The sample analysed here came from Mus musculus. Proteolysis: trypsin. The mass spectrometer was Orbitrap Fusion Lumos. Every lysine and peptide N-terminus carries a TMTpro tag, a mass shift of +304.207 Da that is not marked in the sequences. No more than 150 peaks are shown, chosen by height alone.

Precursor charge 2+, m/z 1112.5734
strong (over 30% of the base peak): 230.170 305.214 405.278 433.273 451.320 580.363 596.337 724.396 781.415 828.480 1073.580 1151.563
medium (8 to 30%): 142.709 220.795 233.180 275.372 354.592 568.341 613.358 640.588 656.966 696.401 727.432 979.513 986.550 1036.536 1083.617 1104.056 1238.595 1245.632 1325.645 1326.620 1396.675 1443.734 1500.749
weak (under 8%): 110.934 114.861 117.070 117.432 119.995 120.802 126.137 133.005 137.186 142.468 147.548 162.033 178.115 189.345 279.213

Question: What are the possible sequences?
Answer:
1. QYQGPTGDSSATFEK (99%)

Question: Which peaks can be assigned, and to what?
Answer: {"126.137": "tag reporter", "305.214": "cleaved tag", "405.278": "a1+", "433.273": "b1+", "451.320": "y1+", "568.341": "a2+", "580.363": "y2+", "596.337": "b2+", "696.401": "a3+", "724.396": "b3+", "727.432": "y3+", "781.415": "b4+", "828.480": "y4+", "979.513": "b6+", "986.550": "y6+", "1036.536": "b7+", "1073.580": "y7+", "1104.056": "p-NH3++", "1151.563": "b8+", "1238.595": "b9+", "1245.632": "y9+", "1325.645": "b10+", "1396.675": "b11+", "1443.734": "y11+", "1500.749": "y12+"}

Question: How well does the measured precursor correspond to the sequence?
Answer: Computed m/z 1112.5725, giving +0.8 ppm error.